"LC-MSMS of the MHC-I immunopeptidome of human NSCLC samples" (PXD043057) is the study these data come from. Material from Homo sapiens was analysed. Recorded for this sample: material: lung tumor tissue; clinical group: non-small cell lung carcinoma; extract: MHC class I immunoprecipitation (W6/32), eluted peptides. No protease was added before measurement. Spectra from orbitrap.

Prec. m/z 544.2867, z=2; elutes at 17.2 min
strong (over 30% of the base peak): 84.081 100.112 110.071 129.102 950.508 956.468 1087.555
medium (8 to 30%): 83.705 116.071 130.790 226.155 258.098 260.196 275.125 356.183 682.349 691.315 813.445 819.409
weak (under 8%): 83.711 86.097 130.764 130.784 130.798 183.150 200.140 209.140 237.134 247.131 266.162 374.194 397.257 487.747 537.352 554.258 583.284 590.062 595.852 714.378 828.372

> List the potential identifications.
HHVSTEHKL (high)

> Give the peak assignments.
84.081 [imm K-NH3] | 86.097 [imm L/I] | 110.071 [imm H] | 247.131 [a2] | 260.196 [y2] | 275.125 [b2] | 356.183 [b3-H2O] | 374.194 [b3] | 397.257 [y3] | 691.315 [b6] | 714.378 [y6] | 813.445 [y7] | 828.372 [b7] | 950.508 [y8] | 956.468 [b8]